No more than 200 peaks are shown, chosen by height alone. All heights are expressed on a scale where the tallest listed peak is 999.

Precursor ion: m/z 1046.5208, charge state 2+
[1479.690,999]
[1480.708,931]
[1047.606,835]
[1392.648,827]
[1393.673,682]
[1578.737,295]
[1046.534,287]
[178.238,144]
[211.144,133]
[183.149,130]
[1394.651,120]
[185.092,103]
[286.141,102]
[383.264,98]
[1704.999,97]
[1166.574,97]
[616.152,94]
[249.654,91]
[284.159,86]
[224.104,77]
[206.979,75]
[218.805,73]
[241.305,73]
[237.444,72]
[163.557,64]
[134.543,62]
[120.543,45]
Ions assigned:
| m/z | ion |
|---|---|
| 183.149 | int. PL-CO |
| 185.092 | b2-H2O |
| 211.144 | int. PL |
| 284.159 | int. VSP |
| 286.141 | b3-H2O |
| 1166.574 | y10 |
| 1392.648 | y12 |
| 1479.690 | y13 |
| 1578.737 | y14 |
Peptide candidates:
#1 TTTPLVSPESTWSQASFPR: toss-up
Neutral mass: 2091.027 Da

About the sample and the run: The study's record names Spodoptera frugiperda and Trichoplusia ni. Experimental condition: strain: High Five; material: cells; extract: tryptic peptides, high pH reversed-phase prefractionated; method: MaxQuant Andromeda peak list, HCD FTMS. The enzyme used for digestion was trypsin. Peaks come from MaxQuant's processed lists, in which most multiply charged fragments are given as 1+.